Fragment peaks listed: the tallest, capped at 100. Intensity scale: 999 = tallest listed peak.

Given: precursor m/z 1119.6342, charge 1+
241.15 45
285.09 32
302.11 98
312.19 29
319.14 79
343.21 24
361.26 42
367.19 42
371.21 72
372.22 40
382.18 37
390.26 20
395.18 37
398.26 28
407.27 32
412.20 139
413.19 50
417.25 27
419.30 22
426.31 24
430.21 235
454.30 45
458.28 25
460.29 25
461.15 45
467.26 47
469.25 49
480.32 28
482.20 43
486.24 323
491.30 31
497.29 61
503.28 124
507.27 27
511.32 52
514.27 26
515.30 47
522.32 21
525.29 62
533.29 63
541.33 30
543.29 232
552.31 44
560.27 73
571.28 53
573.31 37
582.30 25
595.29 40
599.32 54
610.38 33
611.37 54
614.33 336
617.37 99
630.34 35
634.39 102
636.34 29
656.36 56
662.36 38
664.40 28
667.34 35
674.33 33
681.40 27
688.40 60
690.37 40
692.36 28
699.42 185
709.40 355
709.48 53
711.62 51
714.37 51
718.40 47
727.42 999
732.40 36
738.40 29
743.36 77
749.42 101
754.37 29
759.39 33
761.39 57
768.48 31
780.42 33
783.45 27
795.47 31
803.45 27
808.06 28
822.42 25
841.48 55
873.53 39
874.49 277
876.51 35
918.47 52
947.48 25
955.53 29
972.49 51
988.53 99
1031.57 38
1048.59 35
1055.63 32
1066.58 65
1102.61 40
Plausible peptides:
1. ALWDKLFNL, probability 99%
Modifications: none; Calculated mass: 1118.6124 Da; Error: +12.9 ppm; Intensity explained: 52%; Bond coverage: 7 of 8; From protein: Nesprin-2 (SYNE2, Q8WXH0); Protein positions: 1646-1654; Protein's organism: Homo sapiens; Measured neutral mass: 1118.627 Da; Order not shown by the fragments: L2-W3
Peaks accounted for: 302.11 [int. WD] | 343.21 [a3] | 371.21 [b3] | 430.21 [int. WDK] | 486.24 [b4] | 543.29 [int. LWDK] | 614.33 [b5] | 617.37 [y5-NH3] | 634.39 [y5] | 699.42 [a6] | 709.40 [b6-H2O] | 727.42 [b6] | 732.40 [y6-NH3] | 749.42 [y6] | 874.49 [b7] | 918.47 [y7-NH3] | 988.53 [b8] | 1031.57 [y8-NH3] | 1048.59 [y8]

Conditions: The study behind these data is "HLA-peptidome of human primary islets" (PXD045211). Biological source: Homo sapiens. The study asks how interferon-alpha changes the HLA class I peptide repertoire presented by pancreatic beta cells, relevant to type 1 diabetes. This dataset holds the validation arm: HLA-I-bound peptides eluted from untreated primary human islet preparations from two non-diabetic donors, each injected twice. The sample: material: pancreatic islets; clinical group: non-diabetic donor; treatment: none (untreated); extract: HLA class I-bound peptides (W6/32 immunoprecipitation). Enzyme: none (no digestion step). These spectra were measured on timsTOF SCP.